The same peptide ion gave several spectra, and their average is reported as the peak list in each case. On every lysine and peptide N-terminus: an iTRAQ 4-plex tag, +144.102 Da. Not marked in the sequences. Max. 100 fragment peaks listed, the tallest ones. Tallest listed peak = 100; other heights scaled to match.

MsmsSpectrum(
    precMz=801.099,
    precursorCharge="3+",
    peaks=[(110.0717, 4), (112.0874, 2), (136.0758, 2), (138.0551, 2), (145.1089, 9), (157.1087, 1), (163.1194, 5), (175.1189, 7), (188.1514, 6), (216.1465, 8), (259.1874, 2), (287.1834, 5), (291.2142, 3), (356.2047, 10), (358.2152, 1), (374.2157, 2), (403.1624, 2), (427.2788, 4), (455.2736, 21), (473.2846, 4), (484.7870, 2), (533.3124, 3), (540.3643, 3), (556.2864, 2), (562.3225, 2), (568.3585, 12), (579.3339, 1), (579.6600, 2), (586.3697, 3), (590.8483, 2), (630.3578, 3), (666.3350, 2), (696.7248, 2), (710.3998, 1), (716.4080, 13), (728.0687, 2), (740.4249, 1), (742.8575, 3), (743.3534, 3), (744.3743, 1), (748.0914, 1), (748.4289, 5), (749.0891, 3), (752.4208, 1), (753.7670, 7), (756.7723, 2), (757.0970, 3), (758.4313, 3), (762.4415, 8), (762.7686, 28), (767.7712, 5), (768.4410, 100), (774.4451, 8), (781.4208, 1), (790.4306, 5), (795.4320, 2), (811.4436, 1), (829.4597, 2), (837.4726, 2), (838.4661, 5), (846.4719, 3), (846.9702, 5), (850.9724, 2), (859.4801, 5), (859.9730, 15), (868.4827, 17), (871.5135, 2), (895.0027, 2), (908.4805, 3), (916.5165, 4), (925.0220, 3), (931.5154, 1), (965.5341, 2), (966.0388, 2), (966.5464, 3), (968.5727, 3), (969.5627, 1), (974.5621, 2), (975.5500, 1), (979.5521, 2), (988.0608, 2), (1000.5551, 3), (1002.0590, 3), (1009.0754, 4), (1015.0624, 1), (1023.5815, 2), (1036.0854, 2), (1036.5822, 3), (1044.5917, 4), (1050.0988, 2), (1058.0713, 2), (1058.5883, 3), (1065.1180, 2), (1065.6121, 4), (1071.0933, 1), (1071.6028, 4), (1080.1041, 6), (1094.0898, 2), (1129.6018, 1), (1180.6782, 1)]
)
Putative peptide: AAS[+79.9663]VIPGSASRPTPVRPSLSAR, moderate; alternatively AASVIPGS[+79.9663]ASRPTPVRPSLSAR, very low
The fragments leave the site open.
Labelled peaks, taking the likeliest candidate:
112.0874,imm(R-NH3)
145.1089,whole tag
157.1087,y1-H2O
175.1189,y1
188.1514,a1
216.1465,b1
259.1874,a2
287.1834,b2
356.2047,b3-H3PO4
455.2736,b4-H3PO4
533.3124,y5
556.2864,int(PGSASR)
562.3225,b11-H3PO4++
568.3585,b5-H3PO4
590.8483,y11++
630.3578,y6
666.3350,b5
768.4410,precursor-H3PO4+++
795.4320,precursor-NH3+++
811.4436,y16-NH3++
837.4726,b16-H3PO4++
859.4801,y17-H2O++
859.9730,y17-NH3++
868.4827,y17++
916.5165,y18-NH3++
925.0220,y18++
966.0388,y19-NH3++
966.5464,y19-NH3++ isotope
974.5621,y19++
1009.0754,y20-H3PO4++
1044.5917,y21-H3PO4++
1058.0713,y20++
1058.5883,y20++ isotope
1065.6121,y10-H2O
1180.6782,y11

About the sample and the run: Source species: Mus musculus. The data were collected using HCD fragmentation.